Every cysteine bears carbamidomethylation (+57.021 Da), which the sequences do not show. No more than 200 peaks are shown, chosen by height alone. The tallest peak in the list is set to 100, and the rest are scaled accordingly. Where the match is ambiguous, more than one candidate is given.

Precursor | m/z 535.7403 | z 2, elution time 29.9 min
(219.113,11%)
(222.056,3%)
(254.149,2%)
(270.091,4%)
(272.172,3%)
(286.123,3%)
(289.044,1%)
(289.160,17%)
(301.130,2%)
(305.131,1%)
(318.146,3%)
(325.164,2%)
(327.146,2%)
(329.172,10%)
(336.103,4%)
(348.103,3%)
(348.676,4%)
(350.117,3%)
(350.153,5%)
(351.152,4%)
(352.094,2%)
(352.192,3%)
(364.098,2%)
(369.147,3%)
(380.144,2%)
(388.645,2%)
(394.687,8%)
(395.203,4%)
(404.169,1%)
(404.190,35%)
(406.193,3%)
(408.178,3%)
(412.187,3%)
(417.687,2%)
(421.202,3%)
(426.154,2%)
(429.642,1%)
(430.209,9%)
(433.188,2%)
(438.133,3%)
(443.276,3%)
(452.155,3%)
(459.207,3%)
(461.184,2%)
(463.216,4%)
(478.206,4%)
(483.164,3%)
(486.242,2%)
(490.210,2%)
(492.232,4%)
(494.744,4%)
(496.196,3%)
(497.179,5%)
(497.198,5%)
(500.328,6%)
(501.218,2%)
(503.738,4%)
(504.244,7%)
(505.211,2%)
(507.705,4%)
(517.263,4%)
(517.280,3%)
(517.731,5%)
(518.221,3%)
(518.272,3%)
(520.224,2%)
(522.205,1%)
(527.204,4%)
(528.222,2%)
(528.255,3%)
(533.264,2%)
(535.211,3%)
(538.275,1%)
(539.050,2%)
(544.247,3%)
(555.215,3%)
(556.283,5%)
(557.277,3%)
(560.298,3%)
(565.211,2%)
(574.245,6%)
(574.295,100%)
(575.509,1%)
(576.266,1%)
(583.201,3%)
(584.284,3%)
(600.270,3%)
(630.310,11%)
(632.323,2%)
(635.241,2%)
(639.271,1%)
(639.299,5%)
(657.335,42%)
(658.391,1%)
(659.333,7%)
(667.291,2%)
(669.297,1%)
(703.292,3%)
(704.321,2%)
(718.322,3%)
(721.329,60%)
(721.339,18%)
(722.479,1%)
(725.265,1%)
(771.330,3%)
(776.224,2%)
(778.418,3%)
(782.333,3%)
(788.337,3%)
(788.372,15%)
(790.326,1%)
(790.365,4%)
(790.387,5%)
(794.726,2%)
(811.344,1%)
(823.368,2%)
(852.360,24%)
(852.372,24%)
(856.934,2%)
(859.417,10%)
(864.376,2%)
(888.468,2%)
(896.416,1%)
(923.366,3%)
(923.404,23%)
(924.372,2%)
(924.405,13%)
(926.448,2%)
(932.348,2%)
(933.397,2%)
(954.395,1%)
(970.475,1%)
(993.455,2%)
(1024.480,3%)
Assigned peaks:
y3	289.160
y4	404.190
y5	517.280
y6	574.295
y7	721.329
y8	852.372
y9	923.404
b2	219.113
b3	350.153
b4	497.198
b6	667.291
b7	782.333
y6-H2O	556.283
y6-NH3	557.277
y7-CH4SO	657.335
y8-CH4SO	788.372
y8-H2O²⁺	417.687
b4-CH4SO	433.188
b5-CH4SO	490.210
b7-CH4SO	718.322
a6	639.299
int(M(ox)GL)	318.146
int(MM(ox)G)	336.103
y9 13C	924.405
Likeliest peptide: FAMM(ox)GLDGGR - 0.99
Modified residues: oxidation on M4; Calculated mass: 1069.4685 Da; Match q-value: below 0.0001; Taxon: Caulobacter vibrioides; Observed mass: 1069.466 Da; Order not fixed by the main ion series: G8-R10

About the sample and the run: The sample under study is from Caulobacter vibrioides NA1000. Experimental condition: strain: NA1000; material: whole cells. Proteins were cut into peptides with trypsin. Spectra were acquired on timsTOF Pro.